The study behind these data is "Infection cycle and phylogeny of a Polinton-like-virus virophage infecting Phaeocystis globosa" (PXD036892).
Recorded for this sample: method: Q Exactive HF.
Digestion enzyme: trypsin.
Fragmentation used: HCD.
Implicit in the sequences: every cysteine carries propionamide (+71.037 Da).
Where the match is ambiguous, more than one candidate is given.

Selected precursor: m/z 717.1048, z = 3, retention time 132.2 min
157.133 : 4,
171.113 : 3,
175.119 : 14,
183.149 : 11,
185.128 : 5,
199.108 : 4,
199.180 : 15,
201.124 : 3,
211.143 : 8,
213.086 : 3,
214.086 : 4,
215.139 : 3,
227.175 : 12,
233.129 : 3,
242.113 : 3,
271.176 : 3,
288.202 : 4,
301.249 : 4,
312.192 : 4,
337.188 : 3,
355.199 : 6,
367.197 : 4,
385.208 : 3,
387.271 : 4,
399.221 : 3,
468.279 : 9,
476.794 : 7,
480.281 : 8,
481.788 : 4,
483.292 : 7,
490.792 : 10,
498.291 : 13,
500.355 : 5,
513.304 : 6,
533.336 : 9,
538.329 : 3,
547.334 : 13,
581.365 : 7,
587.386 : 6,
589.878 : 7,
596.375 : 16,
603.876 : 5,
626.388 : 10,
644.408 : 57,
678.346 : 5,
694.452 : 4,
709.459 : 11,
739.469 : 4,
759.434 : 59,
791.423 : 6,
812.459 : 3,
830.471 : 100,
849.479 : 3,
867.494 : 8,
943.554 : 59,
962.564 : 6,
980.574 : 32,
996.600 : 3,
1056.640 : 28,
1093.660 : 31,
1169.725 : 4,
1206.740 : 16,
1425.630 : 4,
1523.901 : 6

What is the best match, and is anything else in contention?
LPTSVKPGSLILIADGSLVLR
Confidence in the match: confident

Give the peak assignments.
175.119 [y1 +R], 288.202 [y2 +L], 387.271 [y3 +V], 500.355 [y4 +L], 587.386 [y5 +S], 644.408 [y6 +G], 759.434 [y7 +D], 830.471 [y8 +A], 943.554 [y9 +I], 1056.640 [y10 +L], 1169.725 [y11 +I], 1523.901 [y15], 211.143 [b2 +LP], 312.192 [b3 +T], 399.221 [b4 +S], 498.291 [b5 +V], 626.388 [b6 +K], 867.494 [b9 +PGS], 980.574 [b10 +L], 490.792 [b10^2+], 1093.660 [b11 +I], 547.334 [b11^2+], 1206.740 [b12 +L], 603.876 [b12^2+], 271.176 [y2-NH3], 812.459 [y8-H2O], 480.281 [b5-H2O], 849.479 [b9-H2O], 962.564 [b10-H2O], 481.788 [b10-H2O^2+], 538.329 [b11-H2O^2+], 183.149 [a2], 157.133 [internal IA-CO], 171.113 [internal PT-CO], 185.128 [internal IA], 199.108 [internal PT], 199.180 [internal LI-CO], 201.124 [internal SL], 227.175 [internal LI], 242.113 [internal PGS], 355.199 [internal PGSL], 385.208 [internal PTSV], 468.279 [internal PGSLI], 513.304 [internal PTSVK], 581.365 [internal PGSLIL]

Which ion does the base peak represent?
That peak, m/z 830.471, is y8: the last 8 residues (ADGSLVLR), charge 1+.

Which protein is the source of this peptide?
Pyruvate kinase (PANT1444_LOCUS8040, A0A7S0EFE3, Phaeocystis antarctica), residues 119 to 139 (other genes whose proteins hold it: 1).

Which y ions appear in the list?
y1, y2, y3, y4, y5, y6, y7, y8, y9, y10, y11 and y15.

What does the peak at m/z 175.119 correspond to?
It is y1 at m/z 175.119: the last residue (R), charge 1+.